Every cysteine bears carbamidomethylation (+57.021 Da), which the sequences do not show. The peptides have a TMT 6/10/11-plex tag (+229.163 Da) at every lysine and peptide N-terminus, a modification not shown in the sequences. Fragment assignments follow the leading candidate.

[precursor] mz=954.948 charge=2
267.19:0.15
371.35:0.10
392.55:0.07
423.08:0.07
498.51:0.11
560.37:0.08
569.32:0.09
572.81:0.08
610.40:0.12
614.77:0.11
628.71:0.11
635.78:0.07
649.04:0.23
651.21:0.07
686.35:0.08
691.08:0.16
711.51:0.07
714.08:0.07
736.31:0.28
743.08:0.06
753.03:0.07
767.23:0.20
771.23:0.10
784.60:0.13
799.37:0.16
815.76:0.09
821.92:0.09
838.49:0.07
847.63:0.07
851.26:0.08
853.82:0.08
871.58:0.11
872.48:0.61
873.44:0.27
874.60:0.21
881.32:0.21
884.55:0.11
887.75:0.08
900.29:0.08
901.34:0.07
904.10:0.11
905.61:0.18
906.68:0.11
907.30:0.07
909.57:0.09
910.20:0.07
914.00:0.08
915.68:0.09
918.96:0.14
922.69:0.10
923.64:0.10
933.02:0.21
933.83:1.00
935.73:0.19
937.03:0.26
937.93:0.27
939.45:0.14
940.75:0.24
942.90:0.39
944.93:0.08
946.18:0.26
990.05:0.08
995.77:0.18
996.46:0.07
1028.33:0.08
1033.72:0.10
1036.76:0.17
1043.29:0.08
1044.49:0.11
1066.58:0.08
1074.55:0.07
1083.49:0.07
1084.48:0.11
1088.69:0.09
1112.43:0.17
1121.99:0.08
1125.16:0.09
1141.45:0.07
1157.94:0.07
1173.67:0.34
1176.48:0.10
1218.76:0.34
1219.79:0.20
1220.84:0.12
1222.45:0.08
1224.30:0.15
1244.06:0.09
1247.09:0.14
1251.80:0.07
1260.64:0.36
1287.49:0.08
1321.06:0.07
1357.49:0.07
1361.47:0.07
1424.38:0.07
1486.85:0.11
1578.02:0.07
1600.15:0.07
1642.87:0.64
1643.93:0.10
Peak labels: 267.19 y2 | 423.08 y4 | 649.04 y6 | 736.31 y7 | 1028.33 y9 | 767.23 b5 | 881.32 b6 | 1044.49 b7 | 1173.67 b8 | 1260.64 b9 | 1357.49 b10 | 1486.85 b11 | 1642.87 b13 | 946.18 precursor-18(2+) | 1643.93 b13+i
What it could be: {"GYAFVNYESPEGVTM[Oxidation]": 0.99}
Modifications: oxidation on M15
Molecular formula: C83[13C]4H126N17[15N]O28S
Backbone bonds with an ion: 8 of 14
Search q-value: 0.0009
Protein match: Nuclear transport factor 2 (PAPYR_1340, A0ABQ8UTJ8)
Precursor neutral mass: 1907.881 Da
Residues the ladder does not order: G1-V5, G12-V13, T14-M15

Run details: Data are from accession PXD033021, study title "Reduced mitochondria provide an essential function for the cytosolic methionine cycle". The biological source of the sample is Paratrimastix pyriformis. Sample conditions: material: cells; tmt channels: differential centrifugation subcellular fractions (LOPIT). The proteins had been digested by trypsin. Setup: Orbitrap Fusion, CID. The fragment scans are low resolution (about ±0.5 m/z).